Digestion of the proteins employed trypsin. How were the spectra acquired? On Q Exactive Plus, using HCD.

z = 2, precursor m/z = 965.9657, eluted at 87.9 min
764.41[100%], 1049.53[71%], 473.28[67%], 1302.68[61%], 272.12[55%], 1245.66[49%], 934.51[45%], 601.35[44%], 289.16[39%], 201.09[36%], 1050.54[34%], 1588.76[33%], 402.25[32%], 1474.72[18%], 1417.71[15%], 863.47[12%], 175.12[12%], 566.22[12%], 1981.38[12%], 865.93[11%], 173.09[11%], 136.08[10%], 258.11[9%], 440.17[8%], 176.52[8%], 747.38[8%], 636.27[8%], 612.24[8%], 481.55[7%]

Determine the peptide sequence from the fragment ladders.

With m/z 965.9657 and charge 2+, the precursor has a neutral mass of 1929.917 Da.

The y series goes from the C-terminus, and its starting value is water plus a proton (19.018):
y1 175.12: +156.10 = R
y2 289.16: +114.04 = N
y3 402.25: +113.09 = L/I
y4 473.28: +71.03 = A
y5 601.35: +128.07 = Q
y6 764.41: +163.06 = Y
y7 863.47: +99.06 = V
y8 934.51: +71.04 = A
y9 1049.53: +115.02 = D
y11 1245.66: +196.13 = a gap, perhaps P + V
y12 1302.68: +57.02 = G
y13 1417.71: +115.03 = a gap consistent with D
y14 1474.72: +57.01 = G
y15 1588.76: +114.04 = N
Whole peptide (MH+) minus the last y ion: 342.16 = a gap, perhaps R + W

b ions in order from the N-terminus, measured from a proton (1.007):
b2 201.09: +200.08 = a gap, perhaps A + E
b3 272.12: +71.03 = A

Across the two ladders, b 272.12 to the complement of y 1588.76: 71.05 = A

From these steps alone: [gap 200.08]AANG[gap 115.03]G[gap 196.13]DAVYQALNR. Leu and Ile weigh the same, so both are written L.

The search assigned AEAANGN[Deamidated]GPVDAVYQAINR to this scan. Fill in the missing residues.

AE accounts for the 200.08 gap (calc. 200.080).
N[Deamidated] accounts for the 115.03 gap (calc. 115.027).
PV accounts for the 196.13 gap (calc. 196.121).
Total: 1929.918 Da calculated, 1929.917 Da from the precursor.

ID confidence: high
Peak assignments: 764.41 [y6] | 1049.53 [y9] | 473.28 [y4] | 1302.68 [y12] | 272.12 [b3] | 1245.66 [y11] | 934.51 [y8] | 601.35 [y5] | 289.16 [y2] | 201.09 [b2] | 1588.76 [y15] | 402.25 [y3] | 1474.72 [y14] | 1417.71 [y13] | 863.47 [y7] | 175.12 [y1] | 865.93 [y17^2] | 173.09 [a2] | 136.08 [immonium Y] | 440.17 [b5-17] | 747.38 [y6-17] | 612.24 [b7-17]